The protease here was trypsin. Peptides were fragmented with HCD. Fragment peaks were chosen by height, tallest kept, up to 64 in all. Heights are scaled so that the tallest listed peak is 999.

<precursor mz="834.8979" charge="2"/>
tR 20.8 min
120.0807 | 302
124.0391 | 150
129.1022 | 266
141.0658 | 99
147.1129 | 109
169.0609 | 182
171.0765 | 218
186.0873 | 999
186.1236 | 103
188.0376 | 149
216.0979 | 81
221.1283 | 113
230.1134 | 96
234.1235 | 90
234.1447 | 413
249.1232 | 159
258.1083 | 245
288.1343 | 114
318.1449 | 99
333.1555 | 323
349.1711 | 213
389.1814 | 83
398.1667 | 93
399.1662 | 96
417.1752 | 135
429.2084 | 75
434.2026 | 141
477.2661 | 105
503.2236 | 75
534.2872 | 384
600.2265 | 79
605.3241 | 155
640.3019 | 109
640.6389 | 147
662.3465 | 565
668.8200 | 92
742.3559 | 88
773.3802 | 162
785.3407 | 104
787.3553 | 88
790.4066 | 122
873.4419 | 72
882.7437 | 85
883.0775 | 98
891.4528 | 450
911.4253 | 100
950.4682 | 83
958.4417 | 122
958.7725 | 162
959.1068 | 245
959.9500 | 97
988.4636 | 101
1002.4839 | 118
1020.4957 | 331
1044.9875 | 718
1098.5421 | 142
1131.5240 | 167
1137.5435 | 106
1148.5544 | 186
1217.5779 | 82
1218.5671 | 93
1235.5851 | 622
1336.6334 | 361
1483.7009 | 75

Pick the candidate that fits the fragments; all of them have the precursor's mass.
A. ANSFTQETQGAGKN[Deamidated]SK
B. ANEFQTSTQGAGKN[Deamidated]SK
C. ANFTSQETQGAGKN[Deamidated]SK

(C)

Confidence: 99%
Ion assignments:
  120.0807 immonium F
  129.1022 y1-H2O
  147.1129 y1
  169.0609 b2-NH3
  186.0873 b2
  186.1236 GK internal
  216.0979 SQ internal
  221.1283 FT-CO internal
  230.1134 TQ internal
  234.1447 y2
  249.1232 FT internal
  258.1083 QE internal
  333.1555 b3
  349.1711 y3
  417.1752 b4-NH3
  434.2026 b4
  477.2661 y4
  503.2236 b5-H2O
  534.2872 y5
  605.3241 y6
  662.3465 y7
  668.8200 y13++
  742.3559 y14++
  773.3802 y8-NH3
  790.4066 y8
  873.4419 y9-H2O
  891.4528 y9
  1002.4839 y10-H2O
  1020.4957 y10
  1131.5240 y11-NH3
  1148.5544 y11
  1217.5779 y12-H2O
  1218.5671 y12-NH3
  1235.5851 y12
  1336.6334 y13
  1483.7009 y14